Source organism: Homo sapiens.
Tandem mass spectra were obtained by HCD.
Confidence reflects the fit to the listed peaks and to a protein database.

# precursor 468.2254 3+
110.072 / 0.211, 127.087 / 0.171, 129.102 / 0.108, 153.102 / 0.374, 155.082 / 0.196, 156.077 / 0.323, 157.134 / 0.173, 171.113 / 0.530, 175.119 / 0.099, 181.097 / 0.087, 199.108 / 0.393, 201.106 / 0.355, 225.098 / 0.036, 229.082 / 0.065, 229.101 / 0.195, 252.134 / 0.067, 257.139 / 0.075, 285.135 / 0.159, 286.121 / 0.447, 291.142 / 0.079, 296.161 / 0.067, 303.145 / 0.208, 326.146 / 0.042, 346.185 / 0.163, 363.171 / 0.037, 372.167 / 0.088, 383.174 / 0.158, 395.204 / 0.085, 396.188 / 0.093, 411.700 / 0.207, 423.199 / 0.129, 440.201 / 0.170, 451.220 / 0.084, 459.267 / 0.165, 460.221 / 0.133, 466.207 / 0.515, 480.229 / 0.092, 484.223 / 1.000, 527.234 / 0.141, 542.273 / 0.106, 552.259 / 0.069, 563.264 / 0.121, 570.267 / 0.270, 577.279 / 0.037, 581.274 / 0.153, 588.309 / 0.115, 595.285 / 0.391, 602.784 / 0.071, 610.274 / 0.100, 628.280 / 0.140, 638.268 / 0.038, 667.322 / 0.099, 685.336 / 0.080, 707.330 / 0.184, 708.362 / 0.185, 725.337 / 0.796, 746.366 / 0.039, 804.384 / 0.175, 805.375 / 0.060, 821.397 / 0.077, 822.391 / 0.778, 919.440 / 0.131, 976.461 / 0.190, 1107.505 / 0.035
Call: PTPMGPPPTSHFH
Estimated confidence: very strong
Modifications: none; Formula: C64H91N17O17S; Calculated monoisotopic mass: 1401.6500 Da; Share of listed intensity explained: 78%; Cleavages seen: 11 of 12; Protein: SWI/SNF complex subunit SMARCC2 (SMARCC2, Q8TAQ2); Protein positions: 520-532; Organism: Homo sapiens; Measured neutral mass: 1401.654 Da; Stretches of unproven order: P1-T2
Peak labels: imm. H at 110.072; internal GP-CO at 127.087; internal GP at 155.082; y1 at 156.077; a2 at 171.113; b2-H2O at 181.097; b2 at 199.108; internal PM-CO at 201.106; internal SH at 225.098; internal PM at 229.101; internal GPP at 252.134; y2-H2O at 285.135; internal PMG at 286.121; b3 at 296.161; y2 at 303.145; internal TSH at 326.146; y6++ at 363.171; internal SHF at 372.167; internal PMGP at 383.174; y7++ at 411.700; internal PTSH at 423.199; y3 at 440.201; y8-H2O++ at 451.220; y8++ at 460.221; b5-H2O at 466.207; internal PMGPP at 480.229; b5 at 484.223; y4 at 527.234; b6-H2O at 563.264; internal PTSHF at 570.267; internal PMGPPP at 577.279; b6 at 581.274; y11++ at 602.784; y5-H2O at 610.274; y5 at 628.280; internal PPTSHF at 667.322; y6-H2O at 707.330; y6 at 725.337; y7-H2O at 804.384; y7 at 822.391; y8 at 919.440; y9 at 976.461; y10 at 1107.505